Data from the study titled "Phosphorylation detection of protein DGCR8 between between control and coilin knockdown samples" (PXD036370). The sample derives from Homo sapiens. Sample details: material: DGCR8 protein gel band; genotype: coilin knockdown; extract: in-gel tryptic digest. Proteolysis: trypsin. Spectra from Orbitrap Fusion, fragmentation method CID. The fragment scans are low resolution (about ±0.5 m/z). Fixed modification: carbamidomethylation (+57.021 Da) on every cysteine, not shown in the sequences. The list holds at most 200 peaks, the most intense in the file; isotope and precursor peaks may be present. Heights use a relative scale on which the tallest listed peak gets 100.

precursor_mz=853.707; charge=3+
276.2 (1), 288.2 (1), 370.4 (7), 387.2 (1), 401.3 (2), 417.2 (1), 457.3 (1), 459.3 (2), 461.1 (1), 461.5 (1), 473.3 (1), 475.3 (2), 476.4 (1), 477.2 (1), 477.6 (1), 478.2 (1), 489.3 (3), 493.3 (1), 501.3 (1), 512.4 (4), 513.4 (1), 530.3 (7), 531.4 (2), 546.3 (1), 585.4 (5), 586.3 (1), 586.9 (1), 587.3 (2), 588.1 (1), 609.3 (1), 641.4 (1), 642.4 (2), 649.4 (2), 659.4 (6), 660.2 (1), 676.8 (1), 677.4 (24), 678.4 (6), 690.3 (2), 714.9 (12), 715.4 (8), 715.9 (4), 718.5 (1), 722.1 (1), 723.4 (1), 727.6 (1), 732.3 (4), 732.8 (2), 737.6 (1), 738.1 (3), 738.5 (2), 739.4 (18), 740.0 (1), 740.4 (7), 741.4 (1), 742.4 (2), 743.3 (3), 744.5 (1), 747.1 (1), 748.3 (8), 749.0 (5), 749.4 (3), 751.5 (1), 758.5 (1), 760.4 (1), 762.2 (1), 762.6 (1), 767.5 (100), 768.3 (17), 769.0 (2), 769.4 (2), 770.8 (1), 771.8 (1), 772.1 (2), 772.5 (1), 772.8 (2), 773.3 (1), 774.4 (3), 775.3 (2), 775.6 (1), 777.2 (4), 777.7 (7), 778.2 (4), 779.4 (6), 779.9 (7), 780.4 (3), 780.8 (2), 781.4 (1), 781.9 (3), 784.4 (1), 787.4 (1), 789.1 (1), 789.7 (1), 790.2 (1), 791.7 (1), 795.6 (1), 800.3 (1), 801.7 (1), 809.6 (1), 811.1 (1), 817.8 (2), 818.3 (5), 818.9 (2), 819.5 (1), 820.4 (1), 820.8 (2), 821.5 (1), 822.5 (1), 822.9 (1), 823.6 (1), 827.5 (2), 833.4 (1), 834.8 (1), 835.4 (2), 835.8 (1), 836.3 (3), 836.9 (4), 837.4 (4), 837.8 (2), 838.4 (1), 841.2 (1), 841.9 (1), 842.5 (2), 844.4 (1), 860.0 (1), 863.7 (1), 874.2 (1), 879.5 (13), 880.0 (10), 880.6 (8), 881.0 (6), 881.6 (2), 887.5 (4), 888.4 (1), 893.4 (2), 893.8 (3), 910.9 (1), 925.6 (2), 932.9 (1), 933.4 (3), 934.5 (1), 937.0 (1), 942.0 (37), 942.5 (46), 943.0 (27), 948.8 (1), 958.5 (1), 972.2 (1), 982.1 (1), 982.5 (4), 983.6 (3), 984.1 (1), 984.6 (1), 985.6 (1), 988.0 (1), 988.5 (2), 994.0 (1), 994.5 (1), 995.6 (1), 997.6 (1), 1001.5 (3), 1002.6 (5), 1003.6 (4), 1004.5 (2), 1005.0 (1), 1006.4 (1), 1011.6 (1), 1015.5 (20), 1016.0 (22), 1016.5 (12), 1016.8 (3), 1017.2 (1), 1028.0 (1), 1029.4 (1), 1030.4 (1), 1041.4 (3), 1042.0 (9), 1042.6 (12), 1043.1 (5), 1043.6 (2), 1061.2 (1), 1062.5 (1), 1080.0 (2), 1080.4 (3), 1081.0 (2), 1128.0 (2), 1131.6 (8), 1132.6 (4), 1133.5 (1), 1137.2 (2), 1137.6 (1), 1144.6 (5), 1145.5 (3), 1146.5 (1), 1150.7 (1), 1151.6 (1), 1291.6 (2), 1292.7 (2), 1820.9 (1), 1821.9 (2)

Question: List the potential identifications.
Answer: SAELEFPLDEPDSM(ox)GADPGPPDEK, probability 99%

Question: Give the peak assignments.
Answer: y5 at 585.4 | y7 at 739.4 | y7(2+) at 370.4 | y10 at 982.5 | y14(2+) at 714.9 | y15(2+) at 779.4 | y16(2+) at 836.9 | y18(2+) at 942.0 | y19(2+) at 1015.5 | b5 at 530.3 | b6 at 677.4 | b7 at 774.4 | b8 at 887.5 | b9 at 1002.6 | b10 at 1131.6 | b5-H2O at 512.4 | b6-H2O at 659.4 | b5-H2O 13C at 513.4 | b5 13C at 531.4 | y5 13C at 586.3 | b6-H2O 13C at 660.2 | b6 13C at 678.4 | b8 13C at 888.4 | y10 13C at 983.6 | b9 13C at 1003.6 | b10 13C at 1132.6

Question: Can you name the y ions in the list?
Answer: y5, y7, y10, y14, y15, y16, y18 and y19.

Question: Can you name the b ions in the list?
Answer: b5, b6, b7, b8, b9 and b10.